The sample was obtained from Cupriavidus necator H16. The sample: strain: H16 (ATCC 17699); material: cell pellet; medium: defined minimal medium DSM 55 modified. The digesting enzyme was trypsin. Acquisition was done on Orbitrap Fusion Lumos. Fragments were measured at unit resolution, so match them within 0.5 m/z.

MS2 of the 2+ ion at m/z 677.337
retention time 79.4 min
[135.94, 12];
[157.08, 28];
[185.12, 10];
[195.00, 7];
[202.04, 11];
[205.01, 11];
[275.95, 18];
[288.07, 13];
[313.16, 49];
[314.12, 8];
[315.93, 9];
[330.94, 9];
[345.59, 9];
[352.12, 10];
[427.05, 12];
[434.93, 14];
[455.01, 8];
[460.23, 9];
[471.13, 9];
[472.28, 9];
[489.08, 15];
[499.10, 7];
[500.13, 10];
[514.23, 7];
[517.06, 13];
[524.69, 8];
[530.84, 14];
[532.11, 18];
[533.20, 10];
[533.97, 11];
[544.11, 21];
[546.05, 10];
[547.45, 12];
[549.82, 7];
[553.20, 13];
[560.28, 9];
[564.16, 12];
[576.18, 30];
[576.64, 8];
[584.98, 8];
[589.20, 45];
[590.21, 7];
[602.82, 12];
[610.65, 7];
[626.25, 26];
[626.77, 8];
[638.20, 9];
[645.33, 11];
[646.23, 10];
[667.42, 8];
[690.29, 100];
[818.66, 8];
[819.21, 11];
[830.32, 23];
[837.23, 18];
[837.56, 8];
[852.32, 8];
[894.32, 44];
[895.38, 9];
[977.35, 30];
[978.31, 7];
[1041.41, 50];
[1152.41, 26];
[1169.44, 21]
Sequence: ALQM[Oxidation]GFTGPM[Oxidation]LR
Match confidence: very high, 99%
Mods: oxidation on M4 and oxidation on M10; Molecular formula: C58H96N16O17S2; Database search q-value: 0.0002; Taxon: Cupriavidus necator; Precursor neutral mass: 1352.659 Da; Order not fixed by the main ion series: A1-L2, P9-M10, L11-R12
Identified fragments: 157.08 [a2 or y1-H2O], 185.12 [b2], 288.07 [y2], 313.16 [b3], 345.59 [y6++], 460.23 [b4], 489.08 [a5], 499.10 [b5-H2O], 500.13 [b5-NH3], 514.23 [y4-H2O], 517.06 [b5], 532.11 [y4], 589.20 [y5], 590.21 [y5 M+1], 690.29 [y6], 837.23 [y7], 894.32 [y8], 895.38 [y8 M+1], 1041.41 [y9], 1152.41 [y10-NH3], 1169.44 [y10]